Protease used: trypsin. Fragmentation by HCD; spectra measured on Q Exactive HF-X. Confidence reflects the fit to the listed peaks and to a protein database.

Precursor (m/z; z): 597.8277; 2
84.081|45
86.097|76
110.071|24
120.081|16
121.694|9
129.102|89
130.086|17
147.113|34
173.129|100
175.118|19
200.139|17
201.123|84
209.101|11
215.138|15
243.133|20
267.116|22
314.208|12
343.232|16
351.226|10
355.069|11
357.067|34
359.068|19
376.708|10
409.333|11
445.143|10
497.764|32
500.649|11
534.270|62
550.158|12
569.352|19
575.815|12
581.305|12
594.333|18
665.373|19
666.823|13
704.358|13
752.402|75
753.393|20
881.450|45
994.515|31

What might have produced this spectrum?
SLLESAYQRK (near certain, 99%)

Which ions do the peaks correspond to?
a2 at 173.129, y1-H2O at 129.102, b2 at 201.123, immonium L/I at 86.097, y6 at 752.402, y7 at 881.450, immonium K-NH3 at 84.081, y1 at 147.113, y8++ at 497.764, y8 at 994.515, int. LE at 243.133, y5 at 665.373, y4 at 594.333, y1-NH3 at 130.086, int. LE-CO at 215.138, b3 at 314.208, y6++ at 376.708

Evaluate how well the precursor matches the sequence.
The m/z calculates to 597.8275, so the error is +0.3 ppm.